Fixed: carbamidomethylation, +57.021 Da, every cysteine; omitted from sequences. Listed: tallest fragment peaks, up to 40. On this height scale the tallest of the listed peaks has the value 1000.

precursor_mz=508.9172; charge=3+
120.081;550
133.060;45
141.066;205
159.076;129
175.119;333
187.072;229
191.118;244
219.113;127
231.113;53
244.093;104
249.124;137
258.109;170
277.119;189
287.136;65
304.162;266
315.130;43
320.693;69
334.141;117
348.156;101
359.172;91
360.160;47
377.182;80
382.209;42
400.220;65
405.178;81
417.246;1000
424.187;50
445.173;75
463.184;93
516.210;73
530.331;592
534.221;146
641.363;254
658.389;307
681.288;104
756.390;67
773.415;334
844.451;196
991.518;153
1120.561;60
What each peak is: 120.081 = Imm-F | 159.076 = a2 | 175.119 = y1 | 187.072 = b2 | 191.118 = int AF-CO | 219.113 = int AF | 244.093 = int DQ | 249.124 = int FE-CO | 258.109 = b3 | 277.119 = int FE | 287.136 = y2-NH3 | 304.162 = y2 | 315.130 = int ADQ | 320.693 = y5-H2O 2+ | 334.141 = int DAF | 348.156 = int AFE | 377.182 = a4 | 400.220 = y3-NH3 | 405.178 = b4 | 417.246 = y3 | 424.187 = int FEF | 463.184 = int DAFE | 516.210 = b5-H2O | 530.331 = y4 | 534.221 = b5 | 641.363 = y5-NH3 | 658.389 = y5 | 681.288 = b6 | 756.390 = y6-NH3 | 773.415 = y6 | 844.451 = y7 | 991.518 = y8 | 1120.561 = y9
Best candidate: ADAFEFADQILER
Confidence in the match: 99%
Intensity explained: 92%; Bond coverage: 11 of 12; Protein: TPM domain-containing protein (KIW84_064017, A0A9D4WBK9); Taxon: Pisum sativum; Residues the ladder does not order: A1-D2

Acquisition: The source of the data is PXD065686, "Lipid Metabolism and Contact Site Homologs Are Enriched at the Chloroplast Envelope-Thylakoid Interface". Derived from Lathyrus oleraceus. Conditions of this sample: material: chloroplast membrane fraction; extract: sucrose gradient membrane fraction, in-gel tryptic digest. The protease used was trypsin. These spectra were measured on Orbitrap Eclipse.